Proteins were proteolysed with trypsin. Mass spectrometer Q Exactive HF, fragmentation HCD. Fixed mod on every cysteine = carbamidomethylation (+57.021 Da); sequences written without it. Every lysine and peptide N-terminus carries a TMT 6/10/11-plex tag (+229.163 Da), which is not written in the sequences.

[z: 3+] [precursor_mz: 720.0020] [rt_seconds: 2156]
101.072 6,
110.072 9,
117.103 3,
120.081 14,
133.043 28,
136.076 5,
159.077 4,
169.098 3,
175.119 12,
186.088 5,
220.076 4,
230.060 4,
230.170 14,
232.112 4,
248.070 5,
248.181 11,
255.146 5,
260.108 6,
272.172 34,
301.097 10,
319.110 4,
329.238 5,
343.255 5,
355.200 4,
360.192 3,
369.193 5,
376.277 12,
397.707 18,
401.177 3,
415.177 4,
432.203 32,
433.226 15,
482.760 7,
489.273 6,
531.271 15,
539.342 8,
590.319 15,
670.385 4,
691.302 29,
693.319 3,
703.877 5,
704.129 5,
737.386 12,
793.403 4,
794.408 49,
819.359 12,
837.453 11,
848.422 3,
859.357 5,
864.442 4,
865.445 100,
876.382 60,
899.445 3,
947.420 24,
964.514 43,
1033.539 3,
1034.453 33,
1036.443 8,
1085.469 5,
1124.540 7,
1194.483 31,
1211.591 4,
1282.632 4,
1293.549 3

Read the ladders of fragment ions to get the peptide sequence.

The neutral mass calculated from the precursor m/z 720.0020 and charge 3+ is 2156.984 Da.

Reading from the C-terminal end, the y series starts at water plus a proton (19.018):
y1 175.119: +156.101 = R
y2 272.172: +97.053 = P
y3 432.203: +160.031 = C(+57.02)
y4 531.271: +99.068 = V
y5 691.302: +160.031 = C(+57.02)
y6 819.359: +128.057 = Q
y7 876.382: +57.023 = G
y8 947.420: +71.038 = A
y9 1034.453: +87.033 = S
y10 1194.483: +160.030 = C(+57.02)
y11 1293.549: +99.066 = V
Last y -> MH+ (whole peptide): 864.44 = a gap of unknown composition

From a start of one proton (1.007), the b ions read from the N-terminal end:
b1 329.238: +328.231 = V with the terminal +229.16
b2 489.273: +160.035 = C(+57.02)
b3 590.319: +101.046 = T
b4 737.386: +147.067 = F
b5 794.408: +57.022 = G
b6 865.445: +71.037 = A
b7 964.514: +99.069 = V
b8 1124.540: +160.026 = C(+57.02)

The matched sequence, VCTFGAVCSAGQCVCPR, has a theoretical mass of 2156.979 Da.

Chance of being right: 99%
Interpreted peaks: imm. Q 101.07, imm. F 120.08, imm. C(cam) 133.04, SA internal 159.08, y1 175.12, GQ internal 186.09, CS-CO internal 220.08, CS-H2O internal 230.06, cleaved tag 230.17, VC-CO internal 232.11, CS internal 248.07, y2-NH3 255.15, VC internal 260.11, y2 272.17, CSA-H2O internal 301.10, CSA internal 319.11, b1 329.24, y3-NH3 415.18, y3 432.20, b2 489.27, y4 531.27, b3 590.32, y5 691.30, b4 737.39, b5 794.41, y6 819.36, a6 837.45, y7-NH3 859.36, b6 865.45, y7 876.38, y8 947.42, b7 964.51, y9 1034.45, b8 1124.54, y10 1194.48, y11 1293.55